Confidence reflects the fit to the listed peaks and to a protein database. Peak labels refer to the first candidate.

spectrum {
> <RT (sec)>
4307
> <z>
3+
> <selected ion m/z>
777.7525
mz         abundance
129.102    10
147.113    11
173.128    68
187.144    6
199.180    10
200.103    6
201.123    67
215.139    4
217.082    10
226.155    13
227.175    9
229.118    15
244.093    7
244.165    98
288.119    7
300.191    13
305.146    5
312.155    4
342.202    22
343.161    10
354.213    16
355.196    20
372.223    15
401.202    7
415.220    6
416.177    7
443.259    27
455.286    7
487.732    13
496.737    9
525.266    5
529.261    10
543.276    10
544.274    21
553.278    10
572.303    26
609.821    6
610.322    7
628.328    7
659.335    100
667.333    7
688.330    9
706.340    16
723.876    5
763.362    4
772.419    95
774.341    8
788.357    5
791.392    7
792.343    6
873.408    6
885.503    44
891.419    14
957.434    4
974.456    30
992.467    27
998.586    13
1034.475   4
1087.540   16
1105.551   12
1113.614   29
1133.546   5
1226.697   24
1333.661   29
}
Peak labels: y1 +K (147.113); y2 +P (244.165); y3 +Q (372.223); y4 +A (443.259); y5 +E (572.303); y6 +S (659.335); y7 +L (772.419); y8 +L (885.503); y9 +L (998.586); y10 +D (1113.614); y11 +L (1226.697); b2 +TV (201.123); b3 +V (300.191); b4 +D (415.220); b5 +Q (543.276); b6 +Y (706.340); b7 +G (763.362); b8 +Q (891.419); b9 +T (992.467); b10 +I (1105.551); b12 +LD (1333.661); y1-H2O (129.102); y2-H2O (226.155); y3-H2O (354.213); y3-NH3 (355.196); b5-H2O (525.266); b6-H2O (688.330); b8-H2O (873.408); b9-H2O (974.456); b10-H2O (1087.540); a2 (173.128); internal-TI-CO (187.144); internal-IL-CO (199.180); internal-AQ (200.103); internal-TI (215.139); internal-SE (217.082); internal-IL (227.175); internal-LD (229.118); internal-DQ (244.093); internal-SEA (288.119); internal-ILD (342.202); internal-VDQ (343.161); internal-LSEA (401.202); internal-SEAQ (416.177); internal-ILDL (455.286)
Plausible peptides:
1) TVVDQYGQTILDLLLSEAQPK (0.99)
Modified residues: none
Elemental formula: C104H171N25O35
Monoisotopic mass: 2330.2369 Da
Mass error: -0.5 ppm
Share of listed intensity explained: 88%
Backbone bonds with an ion: 19 of 20
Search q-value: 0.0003
From protein: (rape) hypothetical protein (BnaA09g47450D, A0A078HBF3)
Location: 428-448
Species: Brassica napus
Residues the ladder does not order: T1-V2

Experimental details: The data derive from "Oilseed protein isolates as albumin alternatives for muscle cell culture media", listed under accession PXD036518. Sample details: organism: Brassica napus; material: rapeseed protein isolate; extract: alkaline extraction, acid precipitation, soluble at pH 7.2, ultrafiltration 3 kDa. Enzyme used for proteolysis: trypsin. Instrument: Orbitrap Exploris 480; fragmentation: HCD.